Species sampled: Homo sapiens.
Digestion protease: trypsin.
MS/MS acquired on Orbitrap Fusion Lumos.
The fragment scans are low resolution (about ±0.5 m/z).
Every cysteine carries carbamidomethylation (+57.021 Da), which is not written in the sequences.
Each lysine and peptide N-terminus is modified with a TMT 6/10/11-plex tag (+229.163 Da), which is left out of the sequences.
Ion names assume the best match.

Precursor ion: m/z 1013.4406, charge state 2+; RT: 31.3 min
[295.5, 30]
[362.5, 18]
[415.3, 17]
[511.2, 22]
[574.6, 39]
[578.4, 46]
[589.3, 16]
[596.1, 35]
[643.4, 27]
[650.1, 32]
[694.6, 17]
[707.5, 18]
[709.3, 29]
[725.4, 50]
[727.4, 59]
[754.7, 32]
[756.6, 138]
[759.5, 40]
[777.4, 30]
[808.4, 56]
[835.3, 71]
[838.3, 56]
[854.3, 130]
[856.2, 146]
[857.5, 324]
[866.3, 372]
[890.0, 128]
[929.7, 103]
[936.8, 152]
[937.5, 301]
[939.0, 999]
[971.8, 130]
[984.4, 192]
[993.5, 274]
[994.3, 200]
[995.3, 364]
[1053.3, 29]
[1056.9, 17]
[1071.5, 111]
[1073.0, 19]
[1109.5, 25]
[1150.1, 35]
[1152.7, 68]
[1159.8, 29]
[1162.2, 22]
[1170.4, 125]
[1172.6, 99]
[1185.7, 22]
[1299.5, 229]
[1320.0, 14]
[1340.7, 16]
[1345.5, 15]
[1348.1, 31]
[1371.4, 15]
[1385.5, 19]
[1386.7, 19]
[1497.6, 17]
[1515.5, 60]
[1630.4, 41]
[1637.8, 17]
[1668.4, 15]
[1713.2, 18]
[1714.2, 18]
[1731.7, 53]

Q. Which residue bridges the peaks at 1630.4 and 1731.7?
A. The two peaks differ by 101.3; this matches threonine (T), residue mass 101.0.

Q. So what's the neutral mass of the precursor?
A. The neutral mass is 2024.867 Da, from (m/z − 1.00728) × 2.

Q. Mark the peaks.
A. y4 511.2; y6 +SE 727.4; y7 +E 856.2; y8 +Q 984.4; y9 +S 1071.5; y10 +T 1172.6; b5 854.3; b8 +TSQ 1170.4; b9 +E 1299.5; b11 +SE 1515.5; b12 +D 1630.4; b13 +T 1731.7; y6-H2O 709.3; y7-H2O 838.3; y9-H2O 1053.3; b4-H3PO4 643.4; b5-H3PO4 756.6; b6-H3PO4 857.5; b6-H2O 937.5; b11-H2O 1497.6

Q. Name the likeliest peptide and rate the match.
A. SQES[+79.9663]LTSQESEDTYL, probable; S[+79.9663]QESLTSQESEDTYL, outside chance